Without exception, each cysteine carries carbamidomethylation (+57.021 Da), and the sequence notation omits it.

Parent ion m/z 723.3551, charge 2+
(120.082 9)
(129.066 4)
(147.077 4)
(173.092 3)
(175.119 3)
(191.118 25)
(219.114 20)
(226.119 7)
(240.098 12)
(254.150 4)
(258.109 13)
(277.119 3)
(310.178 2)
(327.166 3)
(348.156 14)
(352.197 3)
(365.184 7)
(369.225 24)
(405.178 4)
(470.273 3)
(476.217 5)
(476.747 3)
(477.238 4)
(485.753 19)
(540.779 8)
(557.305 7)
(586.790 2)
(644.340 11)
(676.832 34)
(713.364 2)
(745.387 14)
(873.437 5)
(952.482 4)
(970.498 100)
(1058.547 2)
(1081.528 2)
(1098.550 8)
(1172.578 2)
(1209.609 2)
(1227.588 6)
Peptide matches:
1. AFEQPQTSSTPPR 0.99
Modified residues: none
Chemical formula: C62H96N18O22
Calculated mass: 1444.6947 Da
Share of listed intensity explained: 82%
Backbone bonds with an ion: 10 of 12
Protein: Dual specificity mitogen-activated protein kinase kinase 6 (MAP2K6, P52564)
Location: 19-31
Taxon: Homo sapiens
Order taken from the database: A1-F2
Annotation: 970.498 is y9; 191.118 is a2; 369.225 is y3; 219.114 is b2; 485.753 is y9^2; 745.387 is y7; 348.156 is b3; 258.109 is internal EQ; 240.098 is internal EQ-H2O; 644.340 is y6; 120.082 is imm(F); 540.779 is y10-H2O^2; 1098.550 is y10; 226.119 is internal QP; 557.305 is y5; 873.437 is y8; 476.217 is b4; 952.482 is y9-H2O; 477.238 is y9-NH3^2; 405.178 is internal FEQ; 470.273 is y4; 175.119 is y1; 327.166 is internal PQT; 352.197 is y3-NH3; 476.747 is y9-H2O^2; 277.119 is internal FE; 1081.528 is y10-NH3

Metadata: The sample was obtained from Homo sapiens. The experiment used HCD for fragmentation.